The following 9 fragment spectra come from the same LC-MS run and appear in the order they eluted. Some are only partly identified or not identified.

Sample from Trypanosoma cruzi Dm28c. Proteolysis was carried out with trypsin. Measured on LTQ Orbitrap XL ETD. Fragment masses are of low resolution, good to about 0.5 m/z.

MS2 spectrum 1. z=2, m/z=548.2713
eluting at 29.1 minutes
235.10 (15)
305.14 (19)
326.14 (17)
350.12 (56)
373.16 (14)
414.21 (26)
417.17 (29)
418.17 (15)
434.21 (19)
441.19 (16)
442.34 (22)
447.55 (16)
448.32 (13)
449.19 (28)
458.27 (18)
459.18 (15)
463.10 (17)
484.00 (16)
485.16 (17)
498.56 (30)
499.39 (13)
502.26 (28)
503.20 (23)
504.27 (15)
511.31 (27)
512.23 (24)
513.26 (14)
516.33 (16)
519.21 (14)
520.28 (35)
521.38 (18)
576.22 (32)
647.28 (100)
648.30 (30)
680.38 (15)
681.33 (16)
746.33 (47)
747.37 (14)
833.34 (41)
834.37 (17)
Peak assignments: {"463.10": "y(3)+ +QC[+57.0215]R", "576.22": "y(4)+ +L", "647.28": "y(5)+ +A", "746.33": "y(6)+ +V", "442.34": "y(7)++ +H", "350.12": "b(3)+ +[+26.0157]-EGH", "449.19": "b(4)+ +V", "520.28": "b(5)+ +A", "502.26": "b(5)-H2O+", "648.30": "y(5)+ isotope", "747.37": "y(6)+ isotope"}
Candidate: [+26.0157]-EGHVALQC[+57.0215]R
Confidence: 85%
Mass error: -1.0 ppm
Order taken from the database: E1-G2, Q7-R9

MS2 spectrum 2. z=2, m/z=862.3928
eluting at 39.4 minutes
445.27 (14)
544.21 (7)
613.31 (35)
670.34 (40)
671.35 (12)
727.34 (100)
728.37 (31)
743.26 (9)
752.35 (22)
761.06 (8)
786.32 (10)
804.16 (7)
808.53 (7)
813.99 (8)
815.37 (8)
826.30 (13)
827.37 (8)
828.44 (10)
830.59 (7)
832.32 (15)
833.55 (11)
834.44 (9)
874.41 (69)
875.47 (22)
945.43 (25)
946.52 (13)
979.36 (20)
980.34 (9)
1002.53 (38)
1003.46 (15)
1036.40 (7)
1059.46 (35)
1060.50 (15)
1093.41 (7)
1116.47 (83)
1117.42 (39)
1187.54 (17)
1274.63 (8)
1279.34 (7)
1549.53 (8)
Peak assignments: {"445.27": "y(4)+", "613.31": "y(6)+ +PA", "670.34": "y(7)+ +G", "727.34": "y(8)+ +G", "874.41": "y(9)+ +F", "945.43": "y(10)+ +A", "1002.53": "y(11)+ +G", "1059.46": "y(12)+ +G", "1116.47": "y(13)+ +G", "1187.54": "y(14)+ +A", "1274.63": "y(15)+ +S", "752.35": "y(18)++ +GGS[+27.9949]", "1279.34": "b(16)+", "1549.53": "b(19)+ +GNV", "743.26": "y(18)-H2O++", "832.32": "b(11)-H2O+", "979.36": "b(12)-H2O+", "1036.40": "b(13)-H2O+", "1093.41": "b(14)-H2O+", "671.35": "y(7)+ isotope", "728.37": "y(8)+ isotope", "875.47": "y(9)+ isotope", "946.52": "y(10)+ isotope", "980.34": "b(12)-H2O+ isotope", "1003.46": "y(11)+ isotope", "1060.50": "y(12)+ isotope", "1117.42": "y(13)+ isotope"}
Candidate: GYGGS[+27.9949]SAGGGAFGGPAGNVR
Confidence: 70%
Lower-ranked matches: GYGGSS[+27.9949]AGGGAFGGPAGNVR 15%
Localization is not certain.
Protein: Probable eukaryotic initiation factor 4A (TCDM_00483, V5BS80)
Protein positions: 603-622

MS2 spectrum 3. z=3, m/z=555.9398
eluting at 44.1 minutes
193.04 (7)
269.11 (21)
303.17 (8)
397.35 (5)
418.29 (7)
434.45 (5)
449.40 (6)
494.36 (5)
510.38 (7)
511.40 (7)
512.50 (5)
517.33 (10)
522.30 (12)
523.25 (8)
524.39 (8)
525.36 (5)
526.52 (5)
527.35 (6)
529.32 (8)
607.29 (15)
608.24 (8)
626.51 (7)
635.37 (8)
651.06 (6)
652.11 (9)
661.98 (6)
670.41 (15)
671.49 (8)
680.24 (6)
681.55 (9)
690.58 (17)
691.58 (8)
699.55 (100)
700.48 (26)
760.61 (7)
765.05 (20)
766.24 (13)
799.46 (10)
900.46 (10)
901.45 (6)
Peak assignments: {"397.35": "y(3)+ +LHK", "670.41": "y(5)+ +SW", "799.46": "y(6)+ +E", "900.46": "y(7)+ +T", "651.06": "y(11)++", "699.55": "y(12)++ +P", "765.05": "y(13)++ +M", "269.11": "b(2)+ +HM", "524.39": "b(5)+ +PTG", "760.61": "b(13)++", "690.58": "y(12)-H2O++", "671.49": "y(5)+ isotope", "901.45": "y(7)+ isotope"}
Candidate: HMPTGT[+27.9949]LTESWLHK
Confidence: 50%
Lower-ranked matches: HMPT[+27.9949]GTLTESWLHK 20%; HMPTGTLT[+27.9949]ESWLHK 15%
Localization is not certain.

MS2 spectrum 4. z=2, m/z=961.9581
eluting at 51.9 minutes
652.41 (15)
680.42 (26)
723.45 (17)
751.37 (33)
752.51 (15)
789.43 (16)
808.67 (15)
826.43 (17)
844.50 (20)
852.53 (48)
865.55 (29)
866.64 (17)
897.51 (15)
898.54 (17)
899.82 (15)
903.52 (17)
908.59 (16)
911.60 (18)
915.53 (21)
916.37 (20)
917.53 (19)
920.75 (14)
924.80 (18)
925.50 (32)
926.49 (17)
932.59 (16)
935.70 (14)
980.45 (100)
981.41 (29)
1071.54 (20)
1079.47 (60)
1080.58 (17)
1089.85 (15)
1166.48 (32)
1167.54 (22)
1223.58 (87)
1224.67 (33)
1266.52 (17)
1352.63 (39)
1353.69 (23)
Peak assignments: {"680.42": "y(5)+", "751.37": "y(6)+ +A", "852.53": "y(7)+ +T", "980.45": "y(8)+ +Q", "1079.47": "y(9)+ +V", "1166.48": "y(10)+ +S", "1223.58": "y(11)+ +G", "1352.63": "y(12)+ +E", "844.50": "b(9)+", "1071.54": "b(11)+ +VQ", "826.43": "b(9)-H2O+", "925.50": "b(10)-H2O+", "752.51": "y(6)+ isotope", "926.49": "b(10)-H2O+ isotope", "981.41": "y(8)+ isotope", "1080.58": "y(9)+ isotope", "1167.54": "y(10)+ isotope", "1224.67": "y(11)+ isotope"}
Candidate: AVADDVEGSVQTAQT[+27.9949]TFR
Confidence: 30%
Lower-ranked matches: AVADDVEGSVQTAQTT[+27.9949]FR 30%; AVADDVEGSVQT[+27.9949]AQTTFR 20%
Localization is not certain.
Protein: Importin N-terminal domain-containing protein (TCDM_07317, V5BAA2)
Protein positions: 454-471

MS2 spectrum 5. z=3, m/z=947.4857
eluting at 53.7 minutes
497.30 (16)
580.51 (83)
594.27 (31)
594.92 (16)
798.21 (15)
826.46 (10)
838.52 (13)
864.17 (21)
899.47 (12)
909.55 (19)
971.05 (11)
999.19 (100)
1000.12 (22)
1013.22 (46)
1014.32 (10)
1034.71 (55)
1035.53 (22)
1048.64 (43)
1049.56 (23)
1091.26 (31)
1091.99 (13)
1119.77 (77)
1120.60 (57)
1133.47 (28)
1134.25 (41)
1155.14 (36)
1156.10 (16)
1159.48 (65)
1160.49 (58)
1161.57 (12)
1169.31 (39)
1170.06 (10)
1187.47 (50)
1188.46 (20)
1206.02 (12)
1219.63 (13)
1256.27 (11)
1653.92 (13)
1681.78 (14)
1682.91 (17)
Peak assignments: {"1159.48": "y(11)+", "580.51": "y(11)++", "864.17": "y(17)++", "899.47": "y(18)++ +A", "999.19": "y(21)++ +GAA", "1034.71": "y(22)++ +A", "1091.26": "y(23)++ +I", "1119.77": "y(24)++ +G", "1155.14": "y(25)++ +A", "1219.63": "y(26)++ +T[+27.9949]", "1681.78": "b(19)+", "1170.06": "b(26)-H2O++", "826.46": "b(9)-H2O+ or y(16)-H2O++", "1160.49": "y(11)+ isotope", "1682.91": "b(19)+ isotope"}
Candidate: ATETT[+27.9949]AGIAGAAAGQLGVLPPPPGTEEHAK
Confidence: 15%
Lower-ranked matches: AT[+27.9949]ETTAGIAGAAAGQLGVLPPPPGTEEHAK 10%; [+27.9949]-ATETTAGIAGAAAGQLGVLPPPPGTEEHAK 5%; ATET[+27.9949]TAGIAGAAAGQLGVLPPPPGTEEHAK 5%
Localization is not certain.

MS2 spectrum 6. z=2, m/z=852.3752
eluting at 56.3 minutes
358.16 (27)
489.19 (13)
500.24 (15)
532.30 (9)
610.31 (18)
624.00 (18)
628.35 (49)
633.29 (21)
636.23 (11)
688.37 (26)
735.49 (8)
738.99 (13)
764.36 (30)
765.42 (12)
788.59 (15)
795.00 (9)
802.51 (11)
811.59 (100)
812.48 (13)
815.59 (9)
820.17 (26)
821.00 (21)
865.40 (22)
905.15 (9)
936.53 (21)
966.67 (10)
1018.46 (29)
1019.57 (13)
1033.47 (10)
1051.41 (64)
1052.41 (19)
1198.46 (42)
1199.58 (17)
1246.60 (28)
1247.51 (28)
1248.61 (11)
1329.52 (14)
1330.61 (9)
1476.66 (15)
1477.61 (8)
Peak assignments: {"532.30": "y(4)+", "633.29": "y(5)+ +T", "764.36": "y(6)+ +M", "865.40": "y(7)+ +T", "936.53": "y(8)+ +A", "1051.41": "y(9)+ +S[+27.9949]", "1198.46": "y(10)+ +F", "1329.52": "y(11)+ +M", "1476.66": "y(12)+ +M[+15.9949]", "738.99": "y(12)++", "788.59": "y(13)++ +V", "1033.47": "y(9)-H2O+", "358.16": "b(3)-NH3+", "489.19": "b(4)-NH3+", "636.23": "b(5)-NH3+", "765.42": "y(6)+ isotope", "1052.41": "y(9)+ isotope", "1199.58": "y(10)+ isotope", "1330.61": "y(11)+ isotope", "1477.61": "y(12)+ isotope"}
Candidate: QVM[+15.9949]MFS[+27.9949]ATMTDELR
Confidence: 85%
Mass error: -0.4 ppm
Protein: RNA helicase (TCDM_04204, V5B1V6)
Protein positions: 219-232
Order taken from the database: D11-R14

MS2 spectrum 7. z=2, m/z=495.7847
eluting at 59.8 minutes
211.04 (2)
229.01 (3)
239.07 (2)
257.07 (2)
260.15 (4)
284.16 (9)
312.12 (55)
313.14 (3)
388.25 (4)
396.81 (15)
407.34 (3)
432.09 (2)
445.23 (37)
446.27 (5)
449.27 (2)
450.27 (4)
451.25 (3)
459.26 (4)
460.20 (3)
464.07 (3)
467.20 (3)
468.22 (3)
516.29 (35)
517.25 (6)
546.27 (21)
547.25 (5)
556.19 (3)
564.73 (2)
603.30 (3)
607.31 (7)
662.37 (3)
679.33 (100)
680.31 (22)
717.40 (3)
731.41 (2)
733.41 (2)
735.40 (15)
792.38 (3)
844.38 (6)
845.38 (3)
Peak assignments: {"260.15": "y(2)+ +LK", "388.25": "y(3)+ +Q", "445.23": "y(4)+ +G", "516.29": "y(5)+ +A", "679.33": "y(6)+ +Y", "792.38": "y(7)+ +I", "396.81": "y(7)++", "312.12": "b(3)+ +[+27.9949]-GLI", "546.27": "b(5)+ +YA", "603.30": "b(6)+ +G", "731.41": "b(7)+ +Q", "844.38": "b(8)+ +L", "662.37": "y(6)-NH3+", "284.16": "a(3)+", "446.27": "y(4)+ isotope", "517.25": "y(5)+ isotope", "547.25": "b(5)+ isotope", "680.31": "y(6)+ isotope", "845.38": "b(8)+ isotope"}
Candidate: [+27.9949]-GLIYAGQLK
Confidence: 90%
Mass error: +0.3 ppm
Protein: pyruvate, phosphate dikinase (TCDM_00696, V5BBD4)
Protein positions: 529-537
Order taken from the database: G1-L2

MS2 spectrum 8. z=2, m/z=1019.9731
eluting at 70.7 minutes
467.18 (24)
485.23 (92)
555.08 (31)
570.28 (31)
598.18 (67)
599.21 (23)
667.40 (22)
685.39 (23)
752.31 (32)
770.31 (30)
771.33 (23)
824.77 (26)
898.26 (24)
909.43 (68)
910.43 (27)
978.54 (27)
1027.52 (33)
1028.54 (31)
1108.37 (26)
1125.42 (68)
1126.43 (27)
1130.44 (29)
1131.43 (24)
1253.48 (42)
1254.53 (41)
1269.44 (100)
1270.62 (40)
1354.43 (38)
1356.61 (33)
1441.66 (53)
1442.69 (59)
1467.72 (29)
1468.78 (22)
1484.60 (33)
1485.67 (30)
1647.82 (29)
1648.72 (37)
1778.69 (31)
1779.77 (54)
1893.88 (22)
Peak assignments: {"555.08": "y(4)+", "770.31": "y(6)+ +SQ", "898.26": "y(7)+ +Q", "1125.42": "y(9)+ +LN", "1253.48": "y(10)+ +Q", "1354.43": "y(11)+ +T", "1441.66": "y(12)+ +S", "485.23": "b(4)+", "598.18": "b(5)+ +I", "685.39": "b(6)+ +S", "1027.52": "b(9)+ +TQL", "1269.44": "b(11)+ +NQ", "1356.61": "b(12)+ +S", "1484.60": "b(13)+ +Q", "1647.82": "b(14)+ +Y", "1778.69": "b(15)+ +M", "1108.37": "y(9)-NH3+", "467.18": "b(4)-H2O+", "667.40": "b(6)-H2O+", "1467.72": "b(13)-NH3+", "570.28": "a(5)+", "599.21": "b(5)+ isotope", "1126.43": "y(9)+ isotope", "1254.53": "y(10)+ isotope", "1270.62": "b(11)+ isotope", "1442.69": "y(12)+ isotope", "1468.78": "b(13)-NH3+ isotope", "1485.67": "b(13)+ isotope"}
Candidate: [+26.0157]-ELTDISTQLNQSQYMNQ
Confidence: 90%
Mass error: +0.2 ppm
Protein: RNA helicase (TCDM_04204, V5B1V6)
Protein positions: 420-436
Order taken from the database: E1-D4, N16-Q17

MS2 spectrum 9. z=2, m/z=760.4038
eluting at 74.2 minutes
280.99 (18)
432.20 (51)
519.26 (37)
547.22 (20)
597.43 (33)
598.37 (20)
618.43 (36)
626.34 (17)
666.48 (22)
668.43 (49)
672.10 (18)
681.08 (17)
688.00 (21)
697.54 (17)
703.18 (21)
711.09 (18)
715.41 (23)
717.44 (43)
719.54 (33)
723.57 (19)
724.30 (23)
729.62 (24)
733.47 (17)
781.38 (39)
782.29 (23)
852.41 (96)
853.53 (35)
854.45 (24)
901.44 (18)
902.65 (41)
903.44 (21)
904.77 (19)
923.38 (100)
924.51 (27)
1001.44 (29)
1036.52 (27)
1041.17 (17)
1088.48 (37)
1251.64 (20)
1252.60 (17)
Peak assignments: {"432.20": "y(4)+", "519.26": "y(5)+ +S", "666.48": "y(6)+ +F", "781.38": "y(7)+ +D", "852.41": "y(8)+ +A", "923.38": "y(9)+ +A", "1036.52": "y(10)+ +L", "1251.64": "y(12)+ +SQ", "626.34": "y(12)++", "597.43": "b(5)+", "668.43": "b(6)+ +A", "1001.44": "b(9)+ +ADF", "1088.48": "b(10)+ +S", "782.29": "y(7)+ isotope", "853.53": "y(8)+ isotope", "924.51": "y(9)+ isotope", "1252.60": "y(12)+ isotope"}
Candidate: [+42.0106]-LLSQLAADFSPTSK
Confidence: 85%
Mass error: +0.0 ppm
Protein: Vacuolar protein sorting-associated protein 13 VPS13 adaptor binding domain-containing protein (TCDM_08061, V5AT23)
Protein positions: 797-810
Order taken from the database: L1-L2, S3-Q4, P11-K14